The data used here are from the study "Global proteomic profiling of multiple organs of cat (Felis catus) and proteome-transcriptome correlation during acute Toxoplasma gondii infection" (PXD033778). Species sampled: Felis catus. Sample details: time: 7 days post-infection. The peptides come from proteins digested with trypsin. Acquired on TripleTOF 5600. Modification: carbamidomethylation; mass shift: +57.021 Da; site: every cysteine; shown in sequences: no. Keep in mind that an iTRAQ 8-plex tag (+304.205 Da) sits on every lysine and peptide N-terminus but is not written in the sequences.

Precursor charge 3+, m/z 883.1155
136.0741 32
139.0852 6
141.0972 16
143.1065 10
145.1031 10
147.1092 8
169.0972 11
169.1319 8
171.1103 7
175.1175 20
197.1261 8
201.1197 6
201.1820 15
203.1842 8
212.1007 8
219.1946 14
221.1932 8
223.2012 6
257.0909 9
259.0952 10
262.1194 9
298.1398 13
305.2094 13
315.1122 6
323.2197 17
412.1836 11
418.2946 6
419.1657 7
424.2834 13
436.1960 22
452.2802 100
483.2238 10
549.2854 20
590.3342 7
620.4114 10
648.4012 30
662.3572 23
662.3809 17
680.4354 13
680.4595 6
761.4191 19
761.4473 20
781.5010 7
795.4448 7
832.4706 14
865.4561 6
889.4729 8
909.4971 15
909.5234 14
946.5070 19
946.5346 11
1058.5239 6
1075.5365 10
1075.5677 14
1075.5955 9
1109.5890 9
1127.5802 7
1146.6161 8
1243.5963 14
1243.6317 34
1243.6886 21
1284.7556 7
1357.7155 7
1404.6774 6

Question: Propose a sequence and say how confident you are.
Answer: FPVFNMSYNPAENAVLLCTR (secure)

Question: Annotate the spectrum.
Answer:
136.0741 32 imm(Y)
139.0852 6 n/a
141.0972 16 n/a
143.1065 10 n/a
145.1031 10 n/a
147.1092 8 n/a
169.0972 11 PA internal
169.1319 8 PV-CO internal
171.1103 7 n/a
175.1175 20 y1
197.1261 8 PV internal
201.1197 6 n/a
201.1820 15 n/a
203.1842 8 n/a
212.1007 8 NP internal
219.1946 14 n/a
221.1932 8 n/a
223.2012 6 n/a
257.0909 9 n/a
259.0952 10 n/a
262.1194 9 FN internal
298.1398 13 PAE internal
305.2094 13 cleaved tag
315.1122 6 n/a
323.2197 17 n/a
412.1836 11 NPAE internal
418.2946 6 n/a
419.1657 7 y3-NH3
424.2834 13 a1
436.1960 22 y3
452.2802 100 b1
483.2238 10 n/a
549.2854 20 y4
590.3342 7 n/a
620.4114 10 a3
648.4012 30 b3
662.3572 23 y5
662.3809 17 n/a
680.4354 13 n/a
680.4595 6 n/a
761.4191 19 n/a
761.4473 20 y6
781.5010 7 n/a
795.4448 7 n/a
832.4706 14 y7
865.4561 6 n/a
889.4729 8 n/a
909.4971 15 n/a
909.5234 14 b5
946.5070 19 y8
946.5346 11 n/a
1058.5239 6 y9-NH3
1075.5365 10 n/a
1075.5677 14 y9
1075.5955 9 n/a
1109.5890 9 b7-H2O
1127.5802 7 b7
1146.6161 8 y10
1243.5963 14 n/a
1243.6317 34 y11
1243.6886 21 n/a
1284.7556 7 n/a
1357.7155 7 y12
1404.6774 6 b9